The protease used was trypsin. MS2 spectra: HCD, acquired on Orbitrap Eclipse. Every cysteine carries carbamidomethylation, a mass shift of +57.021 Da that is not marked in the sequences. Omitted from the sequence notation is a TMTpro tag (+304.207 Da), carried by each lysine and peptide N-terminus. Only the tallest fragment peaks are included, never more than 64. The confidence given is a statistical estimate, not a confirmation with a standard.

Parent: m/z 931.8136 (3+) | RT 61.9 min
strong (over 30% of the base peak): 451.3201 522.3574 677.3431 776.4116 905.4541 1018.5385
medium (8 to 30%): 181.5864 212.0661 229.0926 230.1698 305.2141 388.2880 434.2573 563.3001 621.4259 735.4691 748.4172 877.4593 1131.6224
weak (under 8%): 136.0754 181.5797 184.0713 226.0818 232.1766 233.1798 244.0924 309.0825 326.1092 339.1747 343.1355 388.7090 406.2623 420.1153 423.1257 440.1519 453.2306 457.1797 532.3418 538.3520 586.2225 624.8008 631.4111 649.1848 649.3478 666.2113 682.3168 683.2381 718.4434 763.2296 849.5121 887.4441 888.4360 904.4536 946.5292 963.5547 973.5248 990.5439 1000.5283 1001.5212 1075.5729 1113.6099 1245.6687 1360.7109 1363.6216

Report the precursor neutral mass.
Multiplying (m/z − 1.00728) by 3 gives a neutral mass of 2792.419 Da.

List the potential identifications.
EENVEIINNNNNENNNVAK, probability 0.99

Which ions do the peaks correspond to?
905.4541 (b(5)); 522.3574 (y(2)); 677.3431 (b(3)); 451.3201 (y(1)); 1018.5385 (b(6)); 776.4116 (b(4)); 621.4259 (y(3)); 434.2573 (b(1)); 1131.6224 (b(7)); 748.4172 (a(4)); 229.0926 (NN internal); 563.3001 (b(2)); 305.2141 (intact tag); 735.4691 (y(4)); 877.4593 (a(5)); 990.5439 (a(6)); 849.5121 (y(5)); 343.1355 (NNN internal); 963.5547 (y(6)); 1245.6687 (b(8)); 649.3478 (a(3)); 1001.5212 (b(6)-NH3); 946.5292 (y(6)-NH3); 1000.5283 (b(6)-H2O); 1075.5729 (y(7)-NH3); 226.0818 (EN-H2O internal); 244.0924 (EN internal); 406.2623 (a(1)); 457.1797 (NNNN internal); 1113.6099 (b(7)-H2O); 887.4441 (b(5)-H2O); 718.4434 (y(4)-NH3)

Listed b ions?
b1, b2, b3, b4, b5, b6, b7 and b8.